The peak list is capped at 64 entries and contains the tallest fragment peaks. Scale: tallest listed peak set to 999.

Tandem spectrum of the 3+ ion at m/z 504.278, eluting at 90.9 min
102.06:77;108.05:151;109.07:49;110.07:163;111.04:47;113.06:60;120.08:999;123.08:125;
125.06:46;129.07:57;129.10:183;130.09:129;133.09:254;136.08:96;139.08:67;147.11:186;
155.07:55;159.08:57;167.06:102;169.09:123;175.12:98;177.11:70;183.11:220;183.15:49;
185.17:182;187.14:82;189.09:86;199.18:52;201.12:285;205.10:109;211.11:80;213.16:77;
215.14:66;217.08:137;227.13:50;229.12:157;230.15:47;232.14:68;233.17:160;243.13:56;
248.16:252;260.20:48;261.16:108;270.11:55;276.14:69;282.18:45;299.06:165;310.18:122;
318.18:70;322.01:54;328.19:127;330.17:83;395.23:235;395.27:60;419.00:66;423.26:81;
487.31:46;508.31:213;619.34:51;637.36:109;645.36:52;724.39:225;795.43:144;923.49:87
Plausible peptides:
1) EVVIFGAASELFTK | firm, 99%
Elemental formula: C71H111N15O21
Theoretical neutral mass: 1509.8079 Da
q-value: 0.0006
Protein's organism: Homo sapiens
Observed mass: 1509.812 Da
Order not fixed by the main ion series: E1-V2, I4-F5
Assigned peaks:
102.06,a1
120.08,Imm-F
129.07,GA internal
129.10,y1-H2O
130.09,y1-NH3
147.11,y1
159.08,AS internal
185.17,VI-CO internal
189.09,SE-CO internal
201.12,a2
205.10,FG internal
211.11,b2-H2O
213.16,VI internal
215.14,EL-CO internal
217.08,SE internal
229.12,b2
230.15,y2-H2O
233.17,IF-CO internal
243.13,EL internal
248.16,y2
261.16,IF internal
276.14,FGA internal
310.18,b3-H2O
318.18,IFG internal
328.19,b3
330.17,SEL internal
395.23,y3
423.26,b4-H2O
508.31,y4
619.34,y5-H2O
637.36,y5
645.36,b6
724.39,y6
795.43,y7
923.49,y9

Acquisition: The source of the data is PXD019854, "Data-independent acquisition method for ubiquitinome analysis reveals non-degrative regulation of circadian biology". Biological source: Homo sapiens. The sample: strain: U2OS; material: cells; treatment: MG132 (proteasome inhibitor); dose: 10 µM; time: 4 h; medium: DMEM with 10% fetal bovine serum; extract: diGly (K-ε-GG) antibody enrichment; fraction: pool P1. Proteins were digested with trypsin. Data were collected with HCD fragmentation on Q Exactive.